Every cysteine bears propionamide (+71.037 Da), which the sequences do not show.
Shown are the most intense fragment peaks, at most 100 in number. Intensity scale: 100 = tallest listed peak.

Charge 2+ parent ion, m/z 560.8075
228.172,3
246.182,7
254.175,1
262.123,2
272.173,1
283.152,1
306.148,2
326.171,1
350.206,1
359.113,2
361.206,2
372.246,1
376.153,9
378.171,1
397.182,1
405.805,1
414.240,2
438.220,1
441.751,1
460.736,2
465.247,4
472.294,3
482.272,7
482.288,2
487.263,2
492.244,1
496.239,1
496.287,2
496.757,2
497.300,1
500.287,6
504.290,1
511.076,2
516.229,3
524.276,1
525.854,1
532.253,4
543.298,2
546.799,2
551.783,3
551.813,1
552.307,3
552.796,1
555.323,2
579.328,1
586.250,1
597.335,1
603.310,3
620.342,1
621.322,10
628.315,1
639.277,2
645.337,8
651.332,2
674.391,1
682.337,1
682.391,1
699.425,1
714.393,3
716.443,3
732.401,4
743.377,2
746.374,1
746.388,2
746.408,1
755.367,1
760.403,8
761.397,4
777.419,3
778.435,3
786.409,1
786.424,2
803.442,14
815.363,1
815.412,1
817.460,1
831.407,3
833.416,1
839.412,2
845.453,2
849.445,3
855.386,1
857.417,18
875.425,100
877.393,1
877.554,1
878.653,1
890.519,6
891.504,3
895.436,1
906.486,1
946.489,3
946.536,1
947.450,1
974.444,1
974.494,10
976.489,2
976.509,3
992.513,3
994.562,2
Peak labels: [(246.182, "y2 +VK"), (361.206, "y3 +D"), (524.276, "y4 +Y"), (621.322, "y5 +P"), (777.419, "y6 +R"), (890.519, "y7 +L"), (496.287, "y8^2 +T"), (500.287, "b4"), (597.335, "b5 +P"), (760.403, "b6 +Y"), (875.425, "b7 +D"), (438.220, "b7^2"), (974.494, "b8 +V"), (228.172, "y2-H2O"), (603.310, "y5-H2O"), (326.171, "b3-H2O"), (482.272, "b4-H2O"), (579.328, "b5-H2O"), (743.377, "b6-NH3"), (857.417, "b7-H2O"), (732.401, "a6"), (376.153, "internal-PYD"), (532.253, "internal-RPYD")]
Top hit: ETLRPYDVK (confident)
Modified residues: none | Calculated mass: 1119.5924 Da | Error: +7.2 ppm | Cleavages seen: 8 of 8 | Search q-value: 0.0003 | Observed mass: 1119.600 Da

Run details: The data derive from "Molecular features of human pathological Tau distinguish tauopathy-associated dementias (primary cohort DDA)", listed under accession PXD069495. The sample analysed here came from Homo sapiens. Recorded for this sample: material: cerebral cortex; clinical group: chronic traumatic encephalopathy; extract: sarkosyl-insoluble fraction. Digestion protease: trypsin. Mass spectrometer: timsTOF Pro.